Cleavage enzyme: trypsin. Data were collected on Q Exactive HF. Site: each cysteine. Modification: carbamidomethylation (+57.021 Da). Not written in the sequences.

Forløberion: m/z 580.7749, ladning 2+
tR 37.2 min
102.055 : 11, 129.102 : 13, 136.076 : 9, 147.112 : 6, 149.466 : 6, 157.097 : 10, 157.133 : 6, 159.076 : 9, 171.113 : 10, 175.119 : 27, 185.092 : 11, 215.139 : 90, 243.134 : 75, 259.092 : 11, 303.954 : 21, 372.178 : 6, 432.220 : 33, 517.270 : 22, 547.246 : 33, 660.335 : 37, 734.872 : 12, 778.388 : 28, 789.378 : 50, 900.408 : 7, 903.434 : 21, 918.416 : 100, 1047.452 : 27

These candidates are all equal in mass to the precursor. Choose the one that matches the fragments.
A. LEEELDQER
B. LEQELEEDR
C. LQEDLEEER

A: LEEELDQER. b and y ions matched: 9 for A, 4 for B and 2 for C.

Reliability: 98%
Interpreted peaks: 102.055 imm E; 175.119 y1; 215.139 a2; 243.134 b2; 259.092 int(EE); 372.178 b3; 432.220 y3; 547.246 y4; 660.335 y5; 789.378 y6; 900.408 y7-H2O; 918.416 y7; 1047.452 y8